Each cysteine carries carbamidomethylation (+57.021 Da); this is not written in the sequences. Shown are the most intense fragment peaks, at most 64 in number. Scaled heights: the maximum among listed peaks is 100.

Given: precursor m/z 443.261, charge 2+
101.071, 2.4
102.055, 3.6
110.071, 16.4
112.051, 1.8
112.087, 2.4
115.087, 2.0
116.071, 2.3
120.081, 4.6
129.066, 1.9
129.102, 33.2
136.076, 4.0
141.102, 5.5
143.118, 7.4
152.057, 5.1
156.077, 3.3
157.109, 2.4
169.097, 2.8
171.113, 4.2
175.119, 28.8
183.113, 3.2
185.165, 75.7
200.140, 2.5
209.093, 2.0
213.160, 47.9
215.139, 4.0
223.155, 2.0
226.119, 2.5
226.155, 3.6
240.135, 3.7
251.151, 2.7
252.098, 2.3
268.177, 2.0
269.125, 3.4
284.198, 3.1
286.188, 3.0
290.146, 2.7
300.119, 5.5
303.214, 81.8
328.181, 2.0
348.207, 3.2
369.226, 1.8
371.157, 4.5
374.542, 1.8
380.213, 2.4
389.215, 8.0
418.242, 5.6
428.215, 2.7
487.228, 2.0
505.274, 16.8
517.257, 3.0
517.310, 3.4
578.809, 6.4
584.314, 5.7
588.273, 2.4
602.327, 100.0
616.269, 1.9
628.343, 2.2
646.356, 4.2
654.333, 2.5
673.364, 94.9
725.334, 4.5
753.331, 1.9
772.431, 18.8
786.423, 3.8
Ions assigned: 175.119 = y1 +R, 303.214 = y2 +K, 418.242 = y3 +D, 505.274 = y4 +S, 602.327 = y5 +P, 673.364 = y6 +A, 772.431 = y7 +V, 213.160 = b2 +IV, 284.198 = b3 +A, 157.109 = y1-H2O, 286.188 = y2-NH3, 584.314 = y5-H2O, 328.181 = y6-H2O++, 185.165 = a2, 141.102 = internal AP-CO, 143.118 = internal VA-CO, 169.097 = internal AP, 171.113 = internal VA, 300.119 = internal PSD, 371.157 = internal APSD, 428.215 = internal PSDK, 112.087 = R-NH3 immonium
Best hit: IVAPSDKR
Probability: 0.99
Mods: none
Elemental formula: C38H68N12O12
Monoisotopic mass: 884.5080 Da
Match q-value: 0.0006
Species: Caenorhabditis elegans
Termini: one end was not made by the enzyme

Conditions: The biological source of the sample is Caenorhabditis elegans. Recorded for this sample: strain: syp-4::ha(ie29); gfp::cosa-1(meIs8); genotype: HA-tagged SYP-4, GFP-tagged COSA-1; material: meiotic nuclei from germline; time: young adult (48 hours after L1); medium: peptone-enriched nematode growth medium with E. coli OP50; treatment: bait: anti-HA antibody (SYP-4::HA); extract: anti-HA immunoprecipitation, in-gel digestion. Proteins were digested with chymotrypsin.